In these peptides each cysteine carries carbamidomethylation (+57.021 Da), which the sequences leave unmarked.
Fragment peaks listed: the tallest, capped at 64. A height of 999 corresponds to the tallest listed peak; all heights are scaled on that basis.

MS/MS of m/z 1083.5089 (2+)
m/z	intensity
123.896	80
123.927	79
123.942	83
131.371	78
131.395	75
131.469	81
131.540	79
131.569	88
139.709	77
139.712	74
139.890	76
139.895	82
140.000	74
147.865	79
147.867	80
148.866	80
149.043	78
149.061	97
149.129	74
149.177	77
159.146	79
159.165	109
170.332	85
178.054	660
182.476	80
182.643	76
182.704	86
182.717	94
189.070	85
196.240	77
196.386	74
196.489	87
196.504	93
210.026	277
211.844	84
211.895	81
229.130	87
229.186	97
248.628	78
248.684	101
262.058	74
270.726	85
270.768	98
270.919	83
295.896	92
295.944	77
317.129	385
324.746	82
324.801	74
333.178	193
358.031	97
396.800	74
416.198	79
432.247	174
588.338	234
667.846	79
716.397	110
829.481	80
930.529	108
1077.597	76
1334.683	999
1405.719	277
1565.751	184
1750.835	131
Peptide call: GMQVGQCAPCFTLQGVVGEK (prob. 0.99)
PTMs: only the fixed ones
Molecular formula: C91H148N26O29S3
Theoretical neutral mass: 2165.0068 Da
Precursor error: -1.6 ppm
Peak annotations:
- 333.178: y3
- 432.247: y4
- 588.338: y6
- 716.397: y7
- 829.481: y8
- 930.529: y9
- 1077.597: y10
- 1334.683: y12
- 667.846: y12^2
- 1405.719: y13
- 1565.751: y14
- 1750.835: y16
- 189.070: b2
- 317.129: b3
- 416.198: b4

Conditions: The sample originates from Candidatus Kuenenia stuttgartensis. The sample: run type: fraction series; strain: CSTR1; material: cell extract; extract: size exclusion fraction F18 (0.5 mL); fraction: F18. Digested with trypsin. Fragment spectra were generated by HCD and measured on Orbitrap Fusion.